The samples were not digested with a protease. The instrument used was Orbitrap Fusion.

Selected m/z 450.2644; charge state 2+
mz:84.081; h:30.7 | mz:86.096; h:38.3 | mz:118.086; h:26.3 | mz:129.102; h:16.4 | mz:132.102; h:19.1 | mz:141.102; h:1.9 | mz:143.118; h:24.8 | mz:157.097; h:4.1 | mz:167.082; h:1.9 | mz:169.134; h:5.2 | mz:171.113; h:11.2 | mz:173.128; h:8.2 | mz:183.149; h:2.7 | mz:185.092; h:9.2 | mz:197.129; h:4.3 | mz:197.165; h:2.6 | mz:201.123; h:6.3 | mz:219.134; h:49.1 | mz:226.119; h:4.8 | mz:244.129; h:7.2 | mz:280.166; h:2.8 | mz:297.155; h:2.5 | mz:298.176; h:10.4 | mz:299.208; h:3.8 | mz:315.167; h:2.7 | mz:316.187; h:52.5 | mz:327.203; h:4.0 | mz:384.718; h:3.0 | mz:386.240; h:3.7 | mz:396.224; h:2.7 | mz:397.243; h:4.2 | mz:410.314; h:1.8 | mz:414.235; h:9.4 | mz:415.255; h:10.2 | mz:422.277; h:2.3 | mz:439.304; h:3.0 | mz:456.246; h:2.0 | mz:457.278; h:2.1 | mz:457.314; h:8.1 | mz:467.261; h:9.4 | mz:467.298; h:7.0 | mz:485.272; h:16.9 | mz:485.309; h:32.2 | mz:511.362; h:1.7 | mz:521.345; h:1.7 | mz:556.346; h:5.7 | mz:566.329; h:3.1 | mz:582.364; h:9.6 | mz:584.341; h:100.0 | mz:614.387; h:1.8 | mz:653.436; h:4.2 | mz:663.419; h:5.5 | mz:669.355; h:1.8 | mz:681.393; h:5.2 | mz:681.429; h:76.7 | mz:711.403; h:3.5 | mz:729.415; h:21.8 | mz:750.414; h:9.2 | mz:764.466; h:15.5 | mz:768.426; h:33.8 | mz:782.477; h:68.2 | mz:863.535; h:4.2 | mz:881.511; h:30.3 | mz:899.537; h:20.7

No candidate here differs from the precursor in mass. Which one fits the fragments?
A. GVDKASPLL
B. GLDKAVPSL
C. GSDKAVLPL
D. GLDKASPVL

B, sequence GLDKAVPSL. The b and y ion matches total 4 for A, 13 for B, 3 for C and 10 for D.

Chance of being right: 99%
Interpreted peaks: {"84.081": "imm(K-17)", "86.096": "imm(L/I)", "132.102": "y1", "143.118": "a2", "157.097": "internal PS-28", "167.082": "internal PS-18", "169.134": "internal VP-28", "171.113": "b2", "185.092": "internal PS", "197.129": "internal VP", "201.123": "y2-18", "219.134": "y2", "244.129": "internal DK", "298.176": "y3-18", "299.208": "internal KAV", "315.167": "internal DKA", "316.187": "y3", "384.718": "b8^2", "386.240": "a4", "396.224": "b4-18", "397.243": "y4-18", "414.235": "b4", "415.255": "y4", "457.278": "a5", "467.261": "b5-18", "485.272": "b5", "556.346": "a6", "566.329": "b6-18", "584.341": "b6", "614.387": "y6", "681.393": "b7", "711.403": "y7-18", "729.415": "y7", "750.414": "b8-18", "768.426": "b8"}